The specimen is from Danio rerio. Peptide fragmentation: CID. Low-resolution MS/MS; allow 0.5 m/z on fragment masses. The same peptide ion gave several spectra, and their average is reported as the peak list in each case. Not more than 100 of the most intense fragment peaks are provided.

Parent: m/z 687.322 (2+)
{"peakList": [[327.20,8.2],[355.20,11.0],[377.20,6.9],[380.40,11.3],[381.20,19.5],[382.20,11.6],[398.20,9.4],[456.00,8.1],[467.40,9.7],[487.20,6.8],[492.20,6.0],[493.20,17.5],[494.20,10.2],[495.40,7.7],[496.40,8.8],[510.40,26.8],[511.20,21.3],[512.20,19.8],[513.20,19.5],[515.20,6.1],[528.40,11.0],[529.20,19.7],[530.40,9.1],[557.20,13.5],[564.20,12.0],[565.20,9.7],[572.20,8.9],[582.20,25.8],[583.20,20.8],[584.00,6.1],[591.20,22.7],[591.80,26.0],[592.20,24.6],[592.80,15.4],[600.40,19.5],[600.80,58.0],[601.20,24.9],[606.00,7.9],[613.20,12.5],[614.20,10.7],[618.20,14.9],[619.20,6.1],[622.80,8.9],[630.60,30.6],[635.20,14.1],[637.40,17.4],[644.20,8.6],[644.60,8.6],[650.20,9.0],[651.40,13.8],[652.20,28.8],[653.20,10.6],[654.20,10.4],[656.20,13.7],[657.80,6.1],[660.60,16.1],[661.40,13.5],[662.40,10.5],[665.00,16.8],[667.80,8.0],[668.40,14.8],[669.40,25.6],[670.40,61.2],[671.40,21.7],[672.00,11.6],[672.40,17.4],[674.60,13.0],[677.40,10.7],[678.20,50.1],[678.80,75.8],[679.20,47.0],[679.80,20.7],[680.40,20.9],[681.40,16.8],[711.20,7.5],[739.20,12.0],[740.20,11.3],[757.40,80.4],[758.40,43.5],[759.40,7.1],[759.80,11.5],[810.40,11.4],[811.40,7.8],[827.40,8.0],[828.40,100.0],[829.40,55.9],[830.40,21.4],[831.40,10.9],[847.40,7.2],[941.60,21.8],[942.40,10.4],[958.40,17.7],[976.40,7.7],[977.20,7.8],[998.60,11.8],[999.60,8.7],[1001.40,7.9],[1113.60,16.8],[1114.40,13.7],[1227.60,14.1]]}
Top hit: SSSNGLASGTMSFK
Match confidence: confident, 99%
Modifications: none; Matched intensity: 33%; Order taken from the database: S1-N4, T10-M11, S12-F13
Explained peaks: 381.20: y3 | 528.40: b6-H2O | 529.20: b6-NH3 | 600.40: b7-NH3 or y12++ | 613.20: y5 | 670.40: y6 | 671.40: y6 13C | 678.80: parent-H2O++ | 757.40: y7 | 758.40: y7 13C | 828.40: y8 | 829.40: y8 13C | 941.60: y9 | 942.40: y9 13C | 976.40: b11-NH3 | 998.60: y10 | 999.60: y10 13C | 1227.60: b13